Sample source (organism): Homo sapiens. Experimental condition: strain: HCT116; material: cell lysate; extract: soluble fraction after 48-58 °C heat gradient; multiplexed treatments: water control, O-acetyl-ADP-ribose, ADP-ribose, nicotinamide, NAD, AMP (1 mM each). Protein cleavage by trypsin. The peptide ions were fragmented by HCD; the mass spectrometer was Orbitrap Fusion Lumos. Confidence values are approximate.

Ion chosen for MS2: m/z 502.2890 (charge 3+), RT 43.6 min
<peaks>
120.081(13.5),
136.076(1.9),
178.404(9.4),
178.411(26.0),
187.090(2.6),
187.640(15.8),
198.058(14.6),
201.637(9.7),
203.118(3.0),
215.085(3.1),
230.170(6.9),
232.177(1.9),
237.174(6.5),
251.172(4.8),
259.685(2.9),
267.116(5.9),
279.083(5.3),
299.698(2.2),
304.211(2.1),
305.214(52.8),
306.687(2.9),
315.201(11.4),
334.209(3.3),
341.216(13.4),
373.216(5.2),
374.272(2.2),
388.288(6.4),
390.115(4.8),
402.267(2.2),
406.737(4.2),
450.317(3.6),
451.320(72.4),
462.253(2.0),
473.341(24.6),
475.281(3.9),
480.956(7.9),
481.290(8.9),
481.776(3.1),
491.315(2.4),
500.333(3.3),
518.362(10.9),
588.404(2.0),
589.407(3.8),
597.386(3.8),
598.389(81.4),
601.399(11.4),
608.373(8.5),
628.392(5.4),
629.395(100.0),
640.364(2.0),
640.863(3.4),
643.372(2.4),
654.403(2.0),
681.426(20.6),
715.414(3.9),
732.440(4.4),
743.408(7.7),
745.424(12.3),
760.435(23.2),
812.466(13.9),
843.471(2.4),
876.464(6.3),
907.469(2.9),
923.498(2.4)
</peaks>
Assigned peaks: 451.320 [y1+], 598.389 [y2+], 299.698 [y2++], 745.424 [y3+], 373.216 [y3++], 876.464 [y4+], 402.267 [b1+], 629.395 [b3+], 760.435 [b4+], 907.469 [b5+], 681.426 [y3-CH4SO+], 341.216 [y3-CH4SO++], 812.466 [y4-CH4SO+], 743.408 [b4-NH3+], 843.471 [b5-CH4SO+], 374.272 [a1+], 473.341 [a2+], 601.399 [a3+], 732.440 [a4+], 480.956 [prec-CH4SO+++], 279.083 [int(MM[Oxidation])], 120.081 [F immonium], 305.214 [cleaved tag], 481.290 [prec-CH4SO+++ 13C]
Top hit: [TMTpro]-PVQMM[Oxidation]FK[TMTpro]
Conf.: near certain
Competing matches: none
Elemental formula: C56[13C]14H115N11[15N]4O16S2
Precursor error: +0.9 ppm
Share of listed intensity explained: 69%
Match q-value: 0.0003
Protein's organism: Homo sapiens
Observed mass: 1503.845 Da
Order taken from the database: V2-Q3